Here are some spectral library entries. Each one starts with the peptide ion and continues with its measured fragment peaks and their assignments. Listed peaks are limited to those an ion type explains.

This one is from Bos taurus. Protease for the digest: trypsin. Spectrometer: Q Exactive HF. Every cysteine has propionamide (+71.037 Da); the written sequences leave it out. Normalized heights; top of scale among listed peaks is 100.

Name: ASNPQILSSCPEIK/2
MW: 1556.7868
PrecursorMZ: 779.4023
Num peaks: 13
129.102 19 y1-H2O+
147.113 27 y1+
226.118 87 internal PQ
273.120 15 b3+
339.203 30 internal PQI
481.207 16 b5-NH3+
486.291 59 y4+
634.832 17 y11-NH3++
643.345 37 y11++
747.373 40 y6+
834.402 78 y7+
947.486 100 y8+
1171.611 16 y10-NH3+
Confidence: near certain

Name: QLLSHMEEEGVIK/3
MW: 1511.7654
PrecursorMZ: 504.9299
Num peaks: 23
110.072 66 H immonium
129.102 100 y1-H2O+
130.087 48 y1-NH3+
147.113 73 y1+
173.129 11 internal LS-CO
183.113 14 internal LS-H2O
201.124 16 internal LS
214.156 16 a2+
225.098 24 internal SH
225.122 15 b2-NH3+
242.151 12 b2+
260.197 24 y2+
281.161 17 b5-H2O++
416.287 14 y4+
498.926 52 precursor-H2O+++
536.262 28 y9++
568.761 41 b10-H2O++
569.255 19 b10-NH3++
579.779 39 y10++
636.315 21 y11++
674.368 15 y6+
803.409 21 y7+
934.453 20 y8+
Confidence: near certain